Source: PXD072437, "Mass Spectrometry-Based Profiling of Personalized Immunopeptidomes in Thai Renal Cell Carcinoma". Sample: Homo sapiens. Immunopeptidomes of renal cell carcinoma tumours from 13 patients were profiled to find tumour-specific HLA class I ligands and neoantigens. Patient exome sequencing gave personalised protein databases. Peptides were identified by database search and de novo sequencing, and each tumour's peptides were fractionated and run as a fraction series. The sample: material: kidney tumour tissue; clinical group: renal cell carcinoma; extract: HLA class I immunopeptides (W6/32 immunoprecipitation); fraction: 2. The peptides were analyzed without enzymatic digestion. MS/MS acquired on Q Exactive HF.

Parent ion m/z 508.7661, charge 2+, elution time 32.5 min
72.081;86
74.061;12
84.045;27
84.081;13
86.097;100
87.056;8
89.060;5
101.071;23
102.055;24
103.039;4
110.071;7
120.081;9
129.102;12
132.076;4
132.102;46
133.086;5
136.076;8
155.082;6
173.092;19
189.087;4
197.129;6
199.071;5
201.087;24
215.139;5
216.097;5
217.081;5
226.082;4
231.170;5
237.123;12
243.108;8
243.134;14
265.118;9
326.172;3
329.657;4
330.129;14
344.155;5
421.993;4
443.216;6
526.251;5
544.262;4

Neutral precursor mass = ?
A neutral mass of 1015.518 Da follows from (m/z − 1.00728) × 2.

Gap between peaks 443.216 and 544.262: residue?
The match is threonine (T): gap 101.046, residue mass 101.048.

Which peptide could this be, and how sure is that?
AEELTNQVL
Confidence: very strong, 99%

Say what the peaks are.
* 132.102 = y1 +L
* 231.170 = y2 +V
* 201.087 = b2 +AE
* 330.129 = b3 +E
* 443.216 = b4 +L
* 544.262 = b5 +T
* 526.251 = b5-H2O
* 173.092 = a2
* 197.129 = internal LT-H2O
* 215.139 = internal LT
* 216.097 = internal TN
* 243.108 = internal NQ
* 243.134 = internal EL
* 344.155 = internal TNQ
* 72.081 = imm V
* 74.061 = imm T
* 84.045 = imm E-H2O
* 86.097 = imm L/I
* 87.056 = imm N
* 101.071 = imm Q
* 102.055 = imm E

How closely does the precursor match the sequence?
Theoretical m/z = 508.7666, thus error = -0.9 ppm.

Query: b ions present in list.
b2, b3, b4 and b5.

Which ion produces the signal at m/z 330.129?
Peak at m/z 330.129, assigned b3: the first 3 residues (AEE), charge 1+.

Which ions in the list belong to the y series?
y1 and y2.